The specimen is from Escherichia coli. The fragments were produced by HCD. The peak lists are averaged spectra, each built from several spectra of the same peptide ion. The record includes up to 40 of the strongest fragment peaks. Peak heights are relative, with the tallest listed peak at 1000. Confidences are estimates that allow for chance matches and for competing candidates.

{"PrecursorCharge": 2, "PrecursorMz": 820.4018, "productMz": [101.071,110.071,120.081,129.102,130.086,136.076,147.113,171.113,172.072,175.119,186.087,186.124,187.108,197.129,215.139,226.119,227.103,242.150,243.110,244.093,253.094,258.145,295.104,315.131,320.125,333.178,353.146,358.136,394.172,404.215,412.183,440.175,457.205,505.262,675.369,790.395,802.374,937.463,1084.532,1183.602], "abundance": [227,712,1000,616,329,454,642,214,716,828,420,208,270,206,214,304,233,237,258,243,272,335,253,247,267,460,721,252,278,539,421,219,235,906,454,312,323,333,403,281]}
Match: GNAN(deam)VVFFDGITAGEK, 85% or GN(deam)ANVVFFDGITAGEK, 10%
The fragments leave the site open.
Modifications: deamidation on N4
Explained intensity: 61%
Cleavages seen: 12 of 15
From protein: Leu/Ile/Val-binding protein (livJ, P0AD96)
Location: 188-203
Species: Escherichia coli
Residues the ladder does not order: G1-N2, G10-I11, G14-E15
Marked peaks, taking the likeliest candidate: F immonium = 120.081, y1-H2O = 129.102, y1-NH3 = 130.086, y1 = 147.113, internal GI = 171.113, b2 = 172.072, internal NA = 186.087, internal IT-H2O = 197.129, internal IT = 215.139, b3 = 243.110, y2-H2O = 258.145, internal FDG = 320.125, y3 = 333.178, b4 = 358.136, y4 = 404.215, b5-NH3 = 440.175, b5 = 457.205, y5 = 505.262, y7 = 675.369, y8 = 790.395, y9 = 937.463, y10 = 1084.532, y11 = 1183.602